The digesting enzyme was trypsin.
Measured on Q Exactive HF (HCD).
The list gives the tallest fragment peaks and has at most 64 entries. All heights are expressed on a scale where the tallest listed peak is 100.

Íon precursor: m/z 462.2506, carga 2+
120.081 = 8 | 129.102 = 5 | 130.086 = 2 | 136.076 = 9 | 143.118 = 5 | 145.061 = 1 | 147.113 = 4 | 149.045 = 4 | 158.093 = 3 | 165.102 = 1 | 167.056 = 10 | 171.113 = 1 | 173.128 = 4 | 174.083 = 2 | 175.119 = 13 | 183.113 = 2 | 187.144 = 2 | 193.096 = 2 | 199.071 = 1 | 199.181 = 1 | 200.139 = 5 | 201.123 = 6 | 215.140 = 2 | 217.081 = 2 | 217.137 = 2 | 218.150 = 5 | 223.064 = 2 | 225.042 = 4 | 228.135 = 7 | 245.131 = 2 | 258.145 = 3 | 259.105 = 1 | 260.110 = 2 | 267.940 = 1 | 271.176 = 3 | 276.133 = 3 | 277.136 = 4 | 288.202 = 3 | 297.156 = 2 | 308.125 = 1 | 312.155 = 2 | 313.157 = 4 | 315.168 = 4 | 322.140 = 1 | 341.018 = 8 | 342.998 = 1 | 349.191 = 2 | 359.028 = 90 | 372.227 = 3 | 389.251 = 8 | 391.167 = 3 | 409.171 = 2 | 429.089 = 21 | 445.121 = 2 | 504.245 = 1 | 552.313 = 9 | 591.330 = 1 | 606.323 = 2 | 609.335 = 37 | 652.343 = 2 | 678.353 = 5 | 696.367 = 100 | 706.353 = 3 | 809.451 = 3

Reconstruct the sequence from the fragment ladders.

The 2+ precursor at m/z 462.2506 corresponds to a neutral mass of 922.487 Da.

In the y series, reading runs from the C-terminus and begins at water plus a proton (19.018):
y1 175.119: +156.101 = R
y2 288.202: +113.083 = L/I
y3 389.251: +101.049 = T
y4 552.313: +163.062 = Y
y5 609.335: +57.022 = G
y6 696.367: +87.032 = S
y7 809.451: +113.084 = L/I
Final y -> MH+: 114.04 = perhaps N, or G + G

b ladder, starting at 1.007 for a proton, read from the N-terminus:
b? 228.135: +227.128 = possibly A + R, or L/I + N, or Q + V (order not shown)
b? 315.168: +87.033 = S

The steps fix [gap 114.04]LSGYTLR, where a mass stands for residues that they leave open. L = Leu or Ile.

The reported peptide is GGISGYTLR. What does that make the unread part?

- GG: calculated 114.043, observed 114.04
Peptide mass: 922.487 Da (calculated).

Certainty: 99%
What each peak is: 175.119 [y1+], 288.202 [y2+], 389.251 [y3+], 552.313 [y4+], 609.335 [y5+], 696.367 [y6+], 809.451 [y7+], 228.135 [b3+], 315.168 [b4+], 158.093 [y1-NH3+], 271.176 [y2-NH3+], 372.227 [y3-NH3+], 591.330 [y5-H2O+], 678.353 [y6-H2O+], 297.156 [b4-H2O+], 200.139 [a3+], 143.118 [int GI-CO], 145.061 [int SG], 171.113 [int GI], 173.128 [int IS-CO], 183.113 [int IS-H2O], 187.144 [int TL-CO], 201.123 [int IS], 215.140 [int TL], 258.145 [int GIS], 308.125 [int SGY], 322.140 [int GYT], 409.171 [int SGYT], 136.076 [imm(Y)]